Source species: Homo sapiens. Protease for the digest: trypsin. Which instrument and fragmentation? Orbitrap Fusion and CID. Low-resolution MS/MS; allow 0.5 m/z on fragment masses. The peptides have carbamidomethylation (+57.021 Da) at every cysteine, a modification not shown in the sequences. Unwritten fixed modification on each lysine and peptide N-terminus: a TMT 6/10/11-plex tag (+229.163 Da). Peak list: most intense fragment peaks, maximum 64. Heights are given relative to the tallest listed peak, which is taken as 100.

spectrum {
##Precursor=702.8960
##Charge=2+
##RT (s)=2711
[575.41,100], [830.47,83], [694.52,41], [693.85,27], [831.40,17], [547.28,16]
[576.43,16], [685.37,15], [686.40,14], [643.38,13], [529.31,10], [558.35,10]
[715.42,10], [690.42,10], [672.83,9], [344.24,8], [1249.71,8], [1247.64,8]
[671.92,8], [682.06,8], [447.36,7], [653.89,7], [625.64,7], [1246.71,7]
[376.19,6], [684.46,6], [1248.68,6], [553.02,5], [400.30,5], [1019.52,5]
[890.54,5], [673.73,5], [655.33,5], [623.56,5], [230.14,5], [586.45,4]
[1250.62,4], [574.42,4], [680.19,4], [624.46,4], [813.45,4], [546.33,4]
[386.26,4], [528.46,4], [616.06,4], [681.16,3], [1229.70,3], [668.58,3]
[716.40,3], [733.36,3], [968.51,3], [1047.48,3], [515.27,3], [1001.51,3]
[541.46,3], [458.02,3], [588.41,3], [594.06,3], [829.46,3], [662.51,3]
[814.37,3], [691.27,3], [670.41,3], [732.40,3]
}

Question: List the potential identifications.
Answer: REAEDGAAK
Assignment confidence: almost certain

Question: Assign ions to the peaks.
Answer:
376.19,y1
386.26,b1
447.36,y2
558.35,a3
575.41,y4
576.43,y4 isotope
586.45,b3
690.42,y5
691.27,y5 isotope
693.85,precursor-H2O^2
715.42,b4
716.40,b4 isotope
813.45,b5-NH3
814.37,b5-NH3 isotope
830.47,b5
831.40,b5 isotope
890.54,y7
1019.52,y8